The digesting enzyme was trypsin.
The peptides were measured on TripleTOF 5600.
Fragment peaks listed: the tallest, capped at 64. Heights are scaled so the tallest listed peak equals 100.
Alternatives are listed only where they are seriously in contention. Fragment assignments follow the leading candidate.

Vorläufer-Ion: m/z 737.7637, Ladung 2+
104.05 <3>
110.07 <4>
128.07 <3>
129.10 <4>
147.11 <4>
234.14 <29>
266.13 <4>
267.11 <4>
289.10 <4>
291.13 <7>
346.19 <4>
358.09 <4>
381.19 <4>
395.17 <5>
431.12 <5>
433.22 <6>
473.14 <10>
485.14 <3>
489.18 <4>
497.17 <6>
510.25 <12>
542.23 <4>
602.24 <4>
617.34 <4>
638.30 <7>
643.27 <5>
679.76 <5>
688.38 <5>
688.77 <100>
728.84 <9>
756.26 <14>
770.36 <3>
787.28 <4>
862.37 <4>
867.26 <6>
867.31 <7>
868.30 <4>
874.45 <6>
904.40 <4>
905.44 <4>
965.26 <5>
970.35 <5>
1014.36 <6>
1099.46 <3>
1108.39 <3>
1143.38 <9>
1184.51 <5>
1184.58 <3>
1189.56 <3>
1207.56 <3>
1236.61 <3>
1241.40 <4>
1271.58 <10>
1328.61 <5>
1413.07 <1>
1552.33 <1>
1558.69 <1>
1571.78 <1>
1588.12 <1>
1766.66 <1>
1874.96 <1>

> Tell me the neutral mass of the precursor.
1473.513 Da, from (m/z − 1.00728) × 2.

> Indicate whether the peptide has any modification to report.
Yes, specifically acetylation on the N-terminus and phosphorylation on S2.

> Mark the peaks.
- 147.11: y1
- 234.14: y2
- 510.25: y4
- 638.30: y5
- 904.40: y7
- 965.26: b7
- 602.24: y10-H3PO4 2+
- 1014.36: b8-H3PO4
- 1143.38: b9-H3PO4
- 688.77: p-H3PO4 2+
- 267.11: int(EH)
- 542.23: int(EHQF)
- 104.05: immonium M

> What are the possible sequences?
(+42.01)-MS(+79.97)DDEHQFESK 0.99

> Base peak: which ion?
The peak at m/z 688.77 is the ion p-H3PO4 2+, which here means the whole peptide after loss of phosphoric acid.